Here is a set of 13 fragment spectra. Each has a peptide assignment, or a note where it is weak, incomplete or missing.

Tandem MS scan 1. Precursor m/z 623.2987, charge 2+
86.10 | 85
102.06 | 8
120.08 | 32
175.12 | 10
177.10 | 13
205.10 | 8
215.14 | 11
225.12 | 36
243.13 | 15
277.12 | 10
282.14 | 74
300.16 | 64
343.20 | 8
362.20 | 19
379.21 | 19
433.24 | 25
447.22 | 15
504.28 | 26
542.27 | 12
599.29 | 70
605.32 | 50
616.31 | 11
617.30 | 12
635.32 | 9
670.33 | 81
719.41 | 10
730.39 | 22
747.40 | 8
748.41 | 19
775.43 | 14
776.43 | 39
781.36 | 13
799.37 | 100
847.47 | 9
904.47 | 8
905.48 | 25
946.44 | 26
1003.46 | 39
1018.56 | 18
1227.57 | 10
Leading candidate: (fo)-ITGFEAGYGFR (0.85)
Annotated peaks: 175.12 y1; 379.21 y3; 542.27 y4; 599.29 y5; 670.33 y6; 799.37 y7; 946.44 y8; 1003.46 y9; 243.13 b2; 300.16 b3; 447.22 b4; 781.36 y7-H2O; 225.12 b2-H2O; 282.14 b3-H2O; 215.14 a2; 177.10 int(GF-CO); 205.10 int(GF); 277.12 int(FE); 86.10 imm. L/I; 102.06 imm. E; 120.08 imm. F

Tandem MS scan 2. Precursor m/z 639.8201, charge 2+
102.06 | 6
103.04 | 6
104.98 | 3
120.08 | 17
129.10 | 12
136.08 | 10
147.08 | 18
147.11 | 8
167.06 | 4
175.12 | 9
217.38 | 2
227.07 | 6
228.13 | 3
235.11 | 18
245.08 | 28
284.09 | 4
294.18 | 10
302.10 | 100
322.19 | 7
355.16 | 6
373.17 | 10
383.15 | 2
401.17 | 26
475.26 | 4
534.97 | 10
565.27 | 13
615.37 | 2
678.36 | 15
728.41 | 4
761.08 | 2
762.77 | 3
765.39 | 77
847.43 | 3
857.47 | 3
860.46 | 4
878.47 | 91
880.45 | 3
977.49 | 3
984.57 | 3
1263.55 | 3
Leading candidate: (fo)-SEGVISLNEFR (0.75); alternatively S(fo)EGVISLNEFR (0.10)
Too few site-determining ions to place the modification firmly.
Annotated peaks under the best match: 175.12 y1; 322.19 y2; 565.27 y4; 678.36 y5; 765.39 y6; 878.47 y7; 245.08 b2; 302.10 b3; 401.17 b4; 860.46 y7-H2O; 227.07 b2-H2O; 284.09 b3-H2O; 383.15 b4-H2O; 373.17 a4; 228.13 int(LN); 102.06 imm. E; 120.08 imm. F

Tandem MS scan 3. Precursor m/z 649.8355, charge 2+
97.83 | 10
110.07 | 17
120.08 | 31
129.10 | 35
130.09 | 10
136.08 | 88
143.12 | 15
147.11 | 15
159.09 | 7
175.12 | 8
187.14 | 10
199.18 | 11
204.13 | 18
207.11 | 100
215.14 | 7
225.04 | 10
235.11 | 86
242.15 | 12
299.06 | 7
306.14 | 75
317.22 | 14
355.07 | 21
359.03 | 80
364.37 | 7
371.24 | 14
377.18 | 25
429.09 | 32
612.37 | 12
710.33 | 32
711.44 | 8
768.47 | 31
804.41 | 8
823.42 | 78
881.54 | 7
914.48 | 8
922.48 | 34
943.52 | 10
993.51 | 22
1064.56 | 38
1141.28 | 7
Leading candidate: AYAAVIDS(fo)YLGK (0.85)
Annotated peaks: 147.11 y1; 204.13 y2; 317.22 y3; 710.33 y6; 823.42 y7; 922.48 y8; 993.51 y9; 1064.56 y10; 235.11 b2; 306.14 b3; 377.18 b4; 129.10 y1-H2O; 130.09 y1-NH3; 207.11 a2; 242.15 int(AAV); 136.08 imm. Y

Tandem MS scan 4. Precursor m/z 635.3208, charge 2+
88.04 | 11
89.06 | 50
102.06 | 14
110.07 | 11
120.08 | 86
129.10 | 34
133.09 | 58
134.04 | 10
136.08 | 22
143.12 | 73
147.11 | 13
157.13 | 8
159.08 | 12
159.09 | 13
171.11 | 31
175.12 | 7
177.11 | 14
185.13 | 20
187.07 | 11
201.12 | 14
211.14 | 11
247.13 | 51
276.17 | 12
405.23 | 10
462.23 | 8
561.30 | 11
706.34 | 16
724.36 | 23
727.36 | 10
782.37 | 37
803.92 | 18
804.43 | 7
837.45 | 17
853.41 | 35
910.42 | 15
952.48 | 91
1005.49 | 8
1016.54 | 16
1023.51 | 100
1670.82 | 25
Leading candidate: GIFKDYIDALD (0.99)
Annotated peaks: 134.04 y1; 247.13 y2; 171.11 b2; 561.30 b5; 724.36 b6; 837.45 b7; 952.48 b8; 1023.51 b9; 143.12 a2; 157.13 int(AL-CO); 159.08 int(DA-CO); 185.13 int(AL); 187.07 int(DA); 276.17 int(FK); 88.04 imm. D; 120.08 imm. F; 136.08 imm. Y

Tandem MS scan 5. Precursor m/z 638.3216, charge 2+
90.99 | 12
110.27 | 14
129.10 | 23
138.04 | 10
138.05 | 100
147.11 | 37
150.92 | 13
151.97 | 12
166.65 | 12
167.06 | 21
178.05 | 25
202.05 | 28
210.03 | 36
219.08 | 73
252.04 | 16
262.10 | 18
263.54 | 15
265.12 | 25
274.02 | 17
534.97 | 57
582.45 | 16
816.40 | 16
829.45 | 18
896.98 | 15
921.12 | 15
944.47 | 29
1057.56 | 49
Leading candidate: AM(ox)LDAQNQLQK (0.90)
Annotated peaks: 147.11 y1; 829.45 y7; 944.47 y8; 1057.56 y9; 219.08 b2; 129.10 y1-H2O

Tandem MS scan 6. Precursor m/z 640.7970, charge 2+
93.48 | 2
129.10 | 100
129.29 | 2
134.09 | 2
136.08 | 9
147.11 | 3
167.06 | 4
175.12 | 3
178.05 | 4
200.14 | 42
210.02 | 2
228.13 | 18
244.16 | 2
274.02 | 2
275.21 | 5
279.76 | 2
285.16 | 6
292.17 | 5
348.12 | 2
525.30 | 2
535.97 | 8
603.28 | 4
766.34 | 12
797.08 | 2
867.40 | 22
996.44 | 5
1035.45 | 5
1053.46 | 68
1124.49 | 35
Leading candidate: (cam)-VAGETYNENAR (0.80)
Annotated peaks: 175.12 y1; 603.28 y5; 766.34 y6; 867.40 y7; 996.44 y8; 1053.46 y9; 1124.49 y10; 228.13 b2; 285.16 b3; 1035.45 b9; 129.10 a1; 200.14 a2; 136.08 imm. Y

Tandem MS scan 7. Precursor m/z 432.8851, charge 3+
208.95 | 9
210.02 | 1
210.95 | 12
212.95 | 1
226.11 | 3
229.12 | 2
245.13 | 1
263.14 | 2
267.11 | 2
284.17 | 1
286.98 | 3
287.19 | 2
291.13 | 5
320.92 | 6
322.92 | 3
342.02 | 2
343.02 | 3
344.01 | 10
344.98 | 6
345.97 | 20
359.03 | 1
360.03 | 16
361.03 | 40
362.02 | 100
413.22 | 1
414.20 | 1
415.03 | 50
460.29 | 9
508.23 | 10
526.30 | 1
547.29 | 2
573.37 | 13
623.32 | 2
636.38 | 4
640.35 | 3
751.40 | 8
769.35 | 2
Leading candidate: RFM(ox)GFNIEHK selected as M+2 (0.90)
Annotated peaks: 284.17 y2; 413.22 y3; 526.30 y4; 640.35 y5; 226.11 b3++; 508.23 b4; 769.35 b6; 623.32 y5-NH3; 414.20 y7-NH3++

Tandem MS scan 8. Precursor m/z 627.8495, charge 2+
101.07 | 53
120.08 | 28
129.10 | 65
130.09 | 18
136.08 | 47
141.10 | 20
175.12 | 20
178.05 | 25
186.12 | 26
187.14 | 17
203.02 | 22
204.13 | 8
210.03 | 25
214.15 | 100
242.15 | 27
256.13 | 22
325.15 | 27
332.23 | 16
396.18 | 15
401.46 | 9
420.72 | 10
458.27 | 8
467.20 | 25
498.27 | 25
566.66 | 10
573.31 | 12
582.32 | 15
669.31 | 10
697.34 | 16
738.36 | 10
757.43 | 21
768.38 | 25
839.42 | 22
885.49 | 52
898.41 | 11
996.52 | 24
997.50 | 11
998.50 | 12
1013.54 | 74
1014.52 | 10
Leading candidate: (cam)-ALQQNNIQLR (0.60)
Annotated peaks: 175.12 y1; 757.43 y6; 885.49 y7; 1013.54 y8; 242.15 b2; 498.27 b4; 839.42 b7; 996.52 y8-NH3; 101.07 a1; 214.15 a2

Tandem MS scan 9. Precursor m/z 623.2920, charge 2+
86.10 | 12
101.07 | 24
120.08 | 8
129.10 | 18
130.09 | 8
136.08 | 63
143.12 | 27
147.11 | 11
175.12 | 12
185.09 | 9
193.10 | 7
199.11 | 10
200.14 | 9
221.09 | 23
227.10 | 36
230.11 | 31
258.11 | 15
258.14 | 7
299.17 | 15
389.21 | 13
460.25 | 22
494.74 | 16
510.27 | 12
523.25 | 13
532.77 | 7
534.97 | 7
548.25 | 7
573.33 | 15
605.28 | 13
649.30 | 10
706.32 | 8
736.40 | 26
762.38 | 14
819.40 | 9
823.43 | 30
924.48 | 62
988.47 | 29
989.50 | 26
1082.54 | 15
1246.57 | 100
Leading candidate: (cam)-AEPEITPEM(ox)R (0.40); alternatively AE(cam)PEITPEM(ox)R (0.35)
Too few site-determining ions to place the modification firmly.
Annotated peaks under the best match: 175.12 y1; 548.25 y4; 649.30 y5; 762.38 y6; 988.47 y8; 494.74 y8++; 258.11 b2; 924.48 y8-CH4SO; 101.07 a1; 230.11 a2; 86.10 imm. L/I

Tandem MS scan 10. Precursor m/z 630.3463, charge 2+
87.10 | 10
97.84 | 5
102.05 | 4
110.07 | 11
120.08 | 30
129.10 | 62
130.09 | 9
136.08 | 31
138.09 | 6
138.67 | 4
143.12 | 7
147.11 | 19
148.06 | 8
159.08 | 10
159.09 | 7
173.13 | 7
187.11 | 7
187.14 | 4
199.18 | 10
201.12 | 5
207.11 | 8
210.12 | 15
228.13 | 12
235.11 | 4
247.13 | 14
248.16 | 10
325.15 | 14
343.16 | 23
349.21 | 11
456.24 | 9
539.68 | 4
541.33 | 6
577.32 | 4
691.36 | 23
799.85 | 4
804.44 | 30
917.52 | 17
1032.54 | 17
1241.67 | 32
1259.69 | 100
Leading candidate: (fo)-AKDLLNEVTTK (0.85)
Annotated peaks: 147.11 y1; 248.16 y2; 349.21 y3; 577.32 y5; 691.36 y6; 804.44 y7; 917.52 y8; 228.13 b2; 343.16 b3; 456.24 b4; 129.10 y1-H2O; 130.09 y1-NH3; 210.12 b2-H2O; 325.15 b3-H2O; 1259.69 p; 102.05 imm. E

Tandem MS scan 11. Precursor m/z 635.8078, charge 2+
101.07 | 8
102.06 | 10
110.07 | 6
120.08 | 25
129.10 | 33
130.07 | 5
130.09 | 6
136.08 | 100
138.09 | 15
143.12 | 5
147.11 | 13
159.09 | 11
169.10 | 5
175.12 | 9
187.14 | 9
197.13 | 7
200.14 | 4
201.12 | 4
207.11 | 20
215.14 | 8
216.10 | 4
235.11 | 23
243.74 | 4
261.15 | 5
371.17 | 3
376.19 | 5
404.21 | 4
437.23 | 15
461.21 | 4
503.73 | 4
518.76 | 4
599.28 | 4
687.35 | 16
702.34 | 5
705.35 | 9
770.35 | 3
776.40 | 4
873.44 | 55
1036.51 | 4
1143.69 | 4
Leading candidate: YAYPAW(ox)VEGAK (0.75)
Annotated peaks: 147.11 y1; 404.21 y4; 705.35 y6; 776.40 y7; 873.44 y8; 437.23 y8++; 1036.51 y9; 518.76 y9++; 235.11 b2; 129.10 y1-H2O; 130.09 y1-NH3; 200.14 y2-H2O; 201.12 y2-NH3; 687.35 y6-H2O; 207.11 a2; 169.10 int(PA); 371.17 int(PAW(ox)); 599.28 int(PAW(ox)VE); 102.06 imm. E; 136.08 imm. Y; 159.09 imm. W

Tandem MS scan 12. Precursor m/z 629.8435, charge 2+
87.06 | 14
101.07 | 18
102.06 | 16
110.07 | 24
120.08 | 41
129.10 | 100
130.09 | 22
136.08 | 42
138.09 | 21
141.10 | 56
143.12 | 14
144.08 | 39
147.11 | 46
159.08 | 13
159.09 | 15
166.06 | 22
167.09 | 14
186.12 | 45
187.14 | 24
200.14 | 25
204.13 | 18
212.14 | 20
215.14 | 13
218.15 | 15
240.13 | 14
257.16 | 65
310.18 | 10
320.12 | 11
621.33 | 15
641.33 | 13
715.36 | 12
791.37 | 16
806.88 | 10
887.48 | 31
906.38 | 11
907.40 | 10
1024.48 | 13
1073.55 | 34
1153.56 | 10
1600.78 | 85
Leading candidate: (cam)-KWQDIEALAK (0.25); alternatively K(cam)WQDIEALAK (0.15)
Too few site-determining ions to place the modification firmly.
Annotated peaks under the best match: 147.11 y1; 218.15 y2; 887.48 y8; 1073.55 y9; 186.12 b1; 129.10 y1-H2O; 130.09 y1-NH3; 200.14 y2-H2O; 621.33 p-NH3++; 101.07 imm. Q; 102.06 imm. E; 159.09 imm. W

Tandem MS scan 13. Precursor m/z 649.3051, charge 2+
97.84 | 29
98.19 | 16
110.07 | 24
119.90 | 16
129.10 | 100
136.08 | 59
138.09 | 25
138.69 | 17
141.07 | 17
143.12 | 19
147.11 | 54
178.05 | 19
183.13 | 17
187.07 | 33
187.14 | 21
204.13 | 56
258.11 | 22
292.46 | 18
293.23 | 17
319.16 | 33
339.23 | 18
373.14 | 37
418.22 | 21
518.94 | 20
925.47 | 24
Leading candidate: (fo)-GTADAGEHIVDGK (0.85)
Annotated peaks: 147.11 y1; 204.13 y2; 319.16 y3; 418.22 y4; 925.47 y9; 187.07 b2; 258.11 b3; 373.14 b4; 129.10 y1-H2O; 110.07 imm. H

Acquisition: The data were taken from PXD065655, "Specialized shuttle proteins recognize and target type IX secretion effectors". The origin of the sample is Flavobacterium johnsoniae. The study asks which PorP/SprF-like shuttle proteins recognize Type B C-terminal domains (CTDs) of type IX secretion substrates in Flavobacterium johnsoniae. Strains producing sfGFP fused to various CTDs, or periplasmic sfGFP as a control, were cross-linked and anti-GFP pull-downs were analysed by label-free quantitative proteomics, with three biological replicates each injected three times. Proteins were digested with trypsin. MS/MS acquired on Q Exactive Plus. Peaks come from MaxQuant's processed lists, in which most multiply charged fragments are given as 1+.